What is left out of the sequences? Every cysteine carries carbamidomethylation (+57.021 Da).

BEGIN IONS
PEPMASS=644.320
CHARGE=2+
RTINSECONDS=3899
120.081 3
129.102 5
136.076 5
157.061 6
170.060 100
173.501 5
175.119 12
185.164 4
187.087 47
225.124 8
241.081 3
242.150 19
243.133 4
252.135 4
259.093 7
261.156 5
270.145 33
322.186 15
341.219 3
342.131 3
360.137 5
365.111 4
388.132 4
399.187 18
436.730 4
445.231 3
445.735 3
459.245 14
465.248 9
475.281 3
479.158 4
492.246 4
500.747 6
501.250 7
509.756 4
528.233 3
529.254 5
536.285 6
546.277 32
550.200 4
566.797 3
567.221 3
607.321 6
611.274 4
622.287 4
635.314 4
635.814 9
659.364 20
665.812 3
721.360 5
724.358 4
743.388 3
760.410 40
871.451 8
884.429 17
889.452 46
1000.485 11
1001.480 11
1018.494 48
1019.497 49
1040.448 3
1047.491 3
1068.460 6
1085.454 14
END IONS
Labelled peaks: immonium F (120.081), b1+ (157.061), y1+ (175.119), internal-IE-H2O (225.124), internal-EE-H2O (241.081), a2+ (242.150), internal-IE (243.133), b2-H2O+ (252.135), internal-EE (259.093), b2+ (270.145), y2+ (322.186), b3+ (399.187), y7++ (445.231), y7++ isotope (445.735), y3+ (459.245), y8-H2O++ (500.747), y8-H2O++ isotope (501.250), y8++ (509.756), b4+ (528.233), y4-NH3+ (529.254), y4+ (546.277), b5-H2O+ (611.274), p-H2O++ (635.314), p-NH3++ (635.814), y5+ (659.364), b6-H2O+ (724.358), y6-NH3+ (743.388), y6+ (760.410), y7-H2O+ (871.451), y7+ (889.452), y8-H2O+ (1000.485), y8-NH3+ (1001.480), y8+ (1018.494), y8+ isotope (1019.497)
ID: (+27.99)-QIEETLSHFR
Posterior probability: 90%
Not ruled out: none found
PTMs: formylation on the N-terminus
Molecular formula: C56H86N16O19
Explained intensity: 62%
Bonds covered: 9 of 9
Organism: Mus musculus
Observed mass: 1286.625 Da
Order not fixed by the main ion series: none

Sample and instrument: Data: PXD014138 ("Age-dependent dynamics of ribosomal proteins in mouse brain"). The material is from Mus musculus. Experimental condition: strain: CD-1 IGS. The digesting enzyme was trypsin. Measurements were performed with Orbitrap Fusion as the instrument.